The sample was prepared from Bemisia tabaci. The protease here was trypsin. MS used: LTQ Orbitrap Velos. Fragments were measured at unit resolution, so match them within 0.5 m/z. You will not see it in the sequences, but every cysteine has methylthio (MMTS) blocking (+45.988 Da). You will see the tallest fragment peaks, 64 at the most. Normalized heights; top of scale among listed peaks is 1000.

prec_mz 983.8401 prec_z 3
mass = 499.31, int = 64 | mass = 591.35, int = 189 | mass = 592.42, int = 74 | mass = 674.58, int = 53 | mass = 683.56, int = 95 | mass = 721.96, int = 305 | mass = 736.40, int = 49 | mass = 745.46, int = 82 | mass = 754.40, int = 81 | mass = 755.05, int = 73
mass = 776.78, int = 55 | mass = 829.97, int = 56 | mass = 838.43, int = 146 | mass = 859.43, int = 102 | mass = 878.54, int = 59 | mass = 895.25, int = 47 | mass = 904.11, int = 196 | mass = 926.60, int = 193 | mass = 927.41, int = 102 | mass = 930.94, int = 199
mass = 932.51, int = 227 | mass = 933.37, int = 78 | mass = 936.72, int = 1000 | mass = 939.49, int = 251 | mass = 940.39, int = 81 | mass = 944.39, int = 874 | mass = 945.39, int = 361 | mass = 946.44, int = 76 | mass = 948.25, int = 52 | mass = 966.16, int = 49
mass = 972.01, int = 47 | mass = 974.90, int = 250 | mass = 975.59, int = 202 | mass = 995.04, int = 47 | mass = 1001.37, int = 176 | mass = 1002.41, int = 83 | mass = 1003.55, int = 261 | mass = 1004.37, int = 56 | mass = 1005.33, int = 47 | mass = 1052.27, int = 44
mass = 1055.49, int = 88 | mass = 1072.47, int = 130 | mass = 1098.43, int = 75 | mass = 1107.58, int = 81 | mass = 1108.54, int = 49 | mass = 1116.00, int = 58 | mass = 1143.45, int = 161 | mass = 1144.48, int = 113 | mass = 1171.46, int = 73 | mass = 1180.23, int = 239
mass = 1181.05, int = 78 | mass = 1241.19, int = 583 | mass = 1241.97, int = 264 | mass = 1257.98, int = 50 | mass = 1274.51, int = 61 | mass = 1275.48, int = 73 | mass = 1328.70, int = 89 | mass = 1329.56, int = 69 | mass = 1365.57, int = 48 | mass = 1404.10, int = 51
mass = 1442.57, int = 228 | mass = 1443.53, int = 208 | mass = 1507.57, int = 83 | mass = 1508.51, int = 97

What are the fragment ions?
936.72	y26^3
944.39	y8
1241.19	y23^2
945.39	y8 13C
721.96	y13^2
1003.55	b20^2
939.49	b19^2
974.90	y18^2
1180.23	b23^2
1442.57	y13
1443.53	y13 13C
904.11	b18^2 or y25^3
926.60	y17^2
591.35	y5
1001.37	b10
1143.45	y10
838.43	b17^2
1072.47	y9
1144.48	y10 13C
1508.51	b15 13C
1328.70	b26^2
1055.49	y9-NH3
1002.41	b10 13C
1507.57	b15
745.46	b15-H2O^2
754.40	b15^2
1098.43	b11
592.42	y5 13C
1275.48	b13-NH3
1116.00	b22^2
776.78	y14-H2O^2
1404.10	y26^2
736.40	b8

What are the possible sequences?
AAPTQPAVHQPPPSQPAMAQPQQPSLFK (secure, 99%)

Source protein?
CHCH domain-containing protein (BEMITA_LOCUS12749, A0A9P0CAC3), residues 24 to 51.